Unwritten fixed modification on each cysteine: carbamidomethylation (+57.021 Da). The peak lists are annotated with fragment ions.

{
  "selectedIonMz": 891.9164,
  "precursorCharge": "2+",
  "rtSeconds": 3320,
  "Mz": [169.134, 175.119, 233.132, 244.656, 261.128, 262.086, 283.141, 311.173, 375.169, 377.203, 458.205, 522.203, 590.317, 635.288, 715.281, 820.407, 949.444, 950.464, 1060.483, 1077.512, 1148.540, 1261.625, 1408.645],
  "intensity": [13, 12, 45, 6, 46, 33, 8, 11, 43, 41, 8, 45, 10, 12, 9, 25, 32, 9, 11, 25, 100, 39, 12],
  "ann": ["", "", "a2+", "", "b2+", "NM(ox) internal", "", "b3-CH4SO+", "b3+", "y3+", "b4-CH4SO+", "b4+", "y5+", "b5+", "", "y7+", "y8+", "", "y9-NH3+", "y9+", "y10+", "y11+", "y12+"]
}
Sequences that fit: {"M(ox)LNM(ox)IAQEETNVTEK": "99%"}
Mods: oxidation on M1 and oxidation on M4 | Calculated mass: 1781.8176 Da | Mass error: +0.4 ppm | Share of listed intensity explained: 90% | Cleavages seen: 9 of 14 | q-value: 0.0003 | Source protein: ATP synthase subunit b (THAPSDRAFT_24864, B8CCH4) | Position in protein: 157-171 | Observed mass: 1781.818 Da | Order not shown by the fragments: M1-L2, E9-T10, N11-V12, T13-K15

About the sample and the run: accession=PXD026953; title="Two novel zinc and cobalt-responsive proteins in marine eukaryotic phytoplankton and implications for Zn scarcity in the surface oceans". Experimental condition: organism: Thalassiosira pseudonana; strain: CCMP1335; material: whole cells; treatment: cobalt added (no zinc); time: log phase; medium: EDTA-buffered trace metal seawater medium. Peptides were produced with trypsin as the protease. The instrument was Q Exactive.